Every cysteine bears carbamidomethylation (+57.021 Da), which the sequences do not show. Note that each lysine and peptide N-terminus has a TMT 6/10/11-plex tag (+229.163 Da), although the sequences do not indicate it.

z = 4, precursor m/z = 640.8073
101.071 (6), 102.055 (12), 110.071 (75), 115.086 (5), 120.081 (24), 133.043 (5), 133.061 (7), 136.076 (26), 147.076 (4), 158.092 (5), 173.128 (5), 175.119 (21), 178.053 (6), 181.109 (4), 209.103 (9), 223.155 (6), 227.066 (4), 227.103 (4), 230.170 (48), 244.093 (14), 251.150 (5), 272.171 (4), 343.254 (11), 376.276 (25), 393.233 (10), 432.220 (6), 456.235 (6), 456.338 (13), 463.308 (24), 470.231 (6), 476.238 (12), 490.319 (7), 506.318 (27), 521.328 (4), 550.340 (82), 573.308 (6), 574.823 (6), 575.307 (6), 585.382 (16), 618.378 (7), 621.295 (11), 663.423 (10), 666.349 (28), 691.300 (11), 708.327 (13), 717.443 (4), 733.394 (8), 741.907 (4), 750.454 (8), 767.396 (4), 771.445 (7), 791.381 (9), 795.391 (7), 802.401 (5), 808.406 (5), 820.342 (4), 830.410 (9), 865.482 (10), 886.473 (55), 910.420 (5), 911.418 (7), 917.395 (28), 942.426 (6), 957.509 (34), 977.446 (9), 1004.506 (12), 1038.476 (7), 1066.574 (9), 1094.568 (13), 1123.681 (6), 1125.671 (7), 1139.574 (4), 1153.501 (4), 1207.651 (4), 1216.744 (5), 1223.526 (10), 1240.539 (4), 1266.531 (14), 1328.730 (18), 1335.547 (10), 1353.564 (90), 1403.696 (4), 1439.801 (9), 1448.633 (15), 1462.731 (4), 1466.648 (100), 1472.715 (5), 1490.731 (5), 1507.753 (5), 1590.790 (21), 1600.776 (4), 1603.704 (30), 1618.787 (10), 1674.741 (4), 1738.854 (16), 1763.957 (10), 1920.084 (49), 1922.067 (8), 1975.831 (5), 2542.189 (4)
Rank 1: unidentified

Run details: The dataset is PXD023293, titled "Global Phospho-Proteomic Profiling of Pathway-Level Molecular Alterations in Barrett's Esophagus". Taxon: Homo sapiens. Conditions of this sample: material: esophageal biopsy; multiplexed: Barrett's esophagus, paired adjacent normal and non-Barrett's control biopsies. Protease used: trypsin. The mass spectrometer used for acquisition was Q Exactive HF-X. The peak lists were processed by MaxQuant, which moves fragments of known charge to their 1+ m/z.